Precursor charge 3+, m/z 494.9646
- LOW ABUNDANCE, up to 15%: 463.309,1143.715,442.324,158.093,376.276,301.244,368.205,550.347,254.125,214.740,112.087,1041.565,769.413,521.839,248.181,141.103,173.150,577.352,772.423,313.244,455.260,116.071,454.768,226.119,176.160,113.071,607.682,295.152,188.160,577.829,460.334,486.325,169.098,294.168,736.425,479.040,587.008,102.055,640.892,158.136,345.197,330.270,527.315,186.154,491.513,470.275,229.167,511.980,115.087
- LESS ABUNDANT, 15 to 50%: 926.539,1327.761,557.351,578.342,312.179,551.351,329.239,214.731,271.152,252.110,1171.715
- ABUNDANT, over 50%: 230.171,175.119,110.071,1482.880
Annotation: 230.171 (tag ion), 175.119 (y1), 110.071 (H immonium), 1482.880 (precursor), 926.539 (y5), 557.351 (b3), 312.179 (y2), 329.239 (b1), 1171.715 (b6), 1143.715 (a6), 442.324 (b2), 158.093 (y1-17), 301.244 (a1), 112.087 (R-17 immonium), 1041.565 (y6), 521.839 (b5^2+), 577.352 (b6-18^2+), 455.260 (y5-17^2+), 454.768 (y5-18^2+), 295.152 (y2-17), 577.829 (y7^2+), 486.325 (internal QK[TMT6plex]), 294.168 (y2-18), 102.055 (E immonium)
Proposed sequence: [TMT6plex]-VLDQK[TMT6plex]EHR
Confidence in the match: 0.99
Modifications: a TMT 6/10/11-plex tag on the N-terminus and a TMT 6/10/11-plex tag on K5 | Theoretical neutral mass: 1481.8720 Da | Mass error: -0.0 ppm | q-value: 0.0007 | Source protein: Heterogeneous nuclear ribonucleoprotein A/B (HNRNPAB, Q99729) | Residues: 126-133 | Order taken from the database: Q4-K5

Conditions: The sample was prepared from Homo sapiens. Recorded for this sample: strain: iPSC line with NKX2-1 GFP and SFTPC tdTomato reporters; material: iPSC-derived alveolar epithelial type 2 cells; genotype: doxycycline-inducible KRAS G12D in AAVS1; extract: whole proteome; tmt mix: doxycycline vs vehicle. Digested with trypsin. Mass spectrometer: Q Exactive HF-X. Fragment m/z values are singly charged equivalents where a charge could be assigned, and as recorded otherwise.